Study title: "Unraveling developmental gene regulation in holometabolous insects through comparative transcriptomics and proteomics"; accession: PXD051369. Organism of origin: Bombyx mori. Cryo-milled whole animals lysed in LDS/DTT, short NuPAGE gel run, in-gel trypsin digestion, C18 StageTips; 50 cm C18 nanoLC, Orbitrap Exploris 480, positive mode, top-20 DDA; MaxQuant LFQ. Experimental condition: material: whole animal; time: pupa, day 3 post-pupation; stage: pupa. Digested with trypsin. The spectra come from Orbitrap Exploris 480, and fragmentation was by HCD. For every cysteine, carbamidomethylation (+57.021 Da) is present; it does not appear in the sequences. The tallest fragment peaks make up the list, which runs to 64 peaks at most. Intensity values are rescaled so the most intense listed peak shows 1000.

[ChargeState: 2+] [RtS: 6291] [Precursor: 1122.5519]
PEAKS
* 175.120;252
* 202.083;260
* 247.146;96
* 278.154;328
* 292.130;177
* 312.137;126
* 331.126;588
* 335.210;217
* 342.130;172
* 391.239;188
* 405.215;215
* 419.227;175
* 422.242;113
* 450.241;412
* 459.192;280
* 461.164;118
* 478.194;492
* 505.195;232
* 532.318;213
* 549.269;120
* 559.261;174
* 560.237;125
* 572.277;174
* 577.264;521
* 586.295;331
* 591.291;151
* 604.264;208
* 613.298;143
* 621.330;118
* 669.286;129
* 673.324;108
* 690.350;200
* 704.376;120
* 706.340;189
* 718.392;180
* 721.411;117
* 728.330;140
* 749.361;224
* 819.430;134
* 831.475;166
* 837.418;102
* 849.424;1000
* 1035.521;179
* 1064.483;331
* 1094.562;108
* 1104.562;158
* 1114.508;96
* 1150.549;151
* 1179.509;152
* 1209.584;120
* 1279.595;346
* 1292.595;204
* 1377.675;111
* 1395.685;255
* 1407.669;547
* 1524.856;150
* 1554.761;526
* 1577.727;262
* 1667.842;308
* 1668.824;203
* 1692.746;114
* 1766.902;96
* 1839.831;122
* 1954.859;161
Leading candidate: SNEFVIFKEDSVPMTEIMK - 0.99
Molecular formula: C100H158N22O32S2 | Calculated mass: 2243.0854 Da | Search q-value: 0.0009 | Residues the ladder does not order: S1-N2, S11-V12, P13-M14, T15-E16, M18-K19
Annotated peaks: y2 278.154; y3 391.239; y5 621.330; y7 849.424; y9 1035.521; y10 1150.549; y11 1279.595; y13 1554.761; y14 1667.842; y15 1766.902; b2 202.083; b3 331.126; b4 478.194; b5 577.264; b6 690.350; b7 837.418; b9 1094.562; b10 1209.584; b12 1395.685; b4-NH3 461.164; b5-NH3 560.237; b6-NH3 673.324; b12-H2O 1377.675; a5 549.269; int FV 247.146; int FKE 405.215; int PMTE 459.192; int PMTEI 572.277